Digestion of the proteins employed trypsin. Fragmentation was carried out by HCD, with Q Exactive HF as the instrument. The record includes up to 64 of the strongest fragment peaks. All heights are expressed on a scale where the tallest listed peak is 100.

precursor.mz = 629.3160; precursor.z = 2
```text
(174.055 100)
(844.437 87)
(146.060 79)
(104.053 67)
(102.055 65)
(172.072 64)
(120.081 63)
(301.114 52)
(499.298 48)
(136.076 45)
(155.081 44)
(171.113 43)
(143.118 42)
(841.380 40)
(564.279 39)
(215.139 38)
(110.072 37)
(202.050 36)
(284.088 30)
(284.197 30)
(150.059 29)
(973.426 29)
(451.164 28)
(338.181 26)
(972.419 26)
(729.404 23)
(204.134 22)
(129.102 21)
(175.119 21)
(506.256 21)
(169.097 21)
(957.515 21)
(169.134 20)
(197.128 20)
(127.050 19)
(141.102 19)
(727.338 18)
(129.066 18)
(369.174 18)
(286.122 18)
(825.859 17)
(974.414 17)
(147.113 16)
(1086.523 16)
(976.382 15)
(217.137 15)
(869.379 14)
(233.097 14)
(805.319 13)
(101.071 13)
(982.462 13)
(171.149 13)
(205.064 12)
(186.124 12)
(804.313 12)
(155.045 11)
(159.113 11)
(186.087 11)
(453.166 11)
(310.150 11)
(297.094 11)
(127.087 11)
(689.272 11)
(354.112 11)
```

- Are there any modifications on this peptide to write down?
  No, nothing to report.

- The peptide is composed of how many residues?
  It has 12 residues.

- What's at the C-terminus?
  Arginine, i.e. R.

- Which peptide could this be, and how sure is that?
  GNEIDVMGPLGR
Assignment confidence: almost certain, 99%
Other possibilities: nothing close

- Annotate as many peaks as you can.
  844.437 (y8); 104.053 (imm M); 102.055 (imm E); 172.072 (b2); 301.114 (b3); 499.298 (y5); 284.088 (b3-NH3); 729.404 (y7); 175.119 (y1); 957.515 (y9); 286.122 (internal-MGP); 155.045 (b2-NH3)